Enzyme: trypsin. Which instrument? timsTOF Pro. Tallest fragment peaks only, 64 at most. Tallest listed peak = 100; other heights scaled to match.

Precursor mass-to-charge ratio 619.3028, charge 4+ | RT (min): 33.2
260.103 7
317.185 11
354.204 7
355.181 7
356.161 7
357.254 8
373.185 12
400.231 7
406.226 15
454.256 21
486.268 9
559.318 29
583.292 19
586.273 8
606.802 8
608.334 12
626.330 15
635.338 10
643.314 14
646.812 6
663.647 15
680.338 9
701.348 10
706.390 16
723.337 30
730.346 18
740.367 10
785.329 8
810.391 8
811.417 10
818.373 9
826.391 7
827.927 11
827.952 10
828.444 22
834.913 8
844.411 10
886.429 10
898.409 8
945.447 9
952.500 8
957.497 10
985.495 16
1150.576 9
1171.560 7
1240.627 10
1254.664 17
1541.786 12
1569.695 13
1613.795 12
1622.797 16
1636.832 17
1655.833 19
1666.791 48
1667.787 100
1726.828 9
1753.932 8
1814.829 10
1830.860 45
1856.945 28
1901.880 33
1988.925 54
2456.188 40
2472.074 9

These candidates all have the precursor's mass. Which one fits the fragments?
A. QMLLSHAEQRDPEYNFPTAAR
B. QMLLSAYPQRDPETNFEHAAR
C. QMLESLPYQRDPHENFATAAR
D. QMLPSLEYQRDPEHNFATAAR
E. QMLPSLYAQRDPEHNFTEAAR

Choose B, QMLLSAYPQRDPETNFEHAAR.

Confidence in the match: secure
Peaks accounted for: [(260.103, "b2"), (355.181, "b3-18"), (356.161, "b3-17"), (373.185, "b3"), (454.256, "y4"), (486.268, "b4"), (583.292, "y5"), (586.273, "y10(2+)"), (626.330, "b6-18"), (643.314, "b11-18(2+)"), (663.647, "y17(3+)"), (701.348, "y18(3+)"), (723.337, "int PQRDPE"), (826.391, "y7-18"), (844.411, "y7"), (945.447, "y8"), (1171.560, "y10"), (1667.787, "y14"), (1726.828, "b15-18"), (1830.860, "y15"), (1901.880, "y16"), (1988.925, "y17")]
Probable co-eluting peptide: TVISANHQANLFAVANGK (3+, m/z 619.00): y6 559.318, y7 706.390, y15 1541.786, y17 1753.932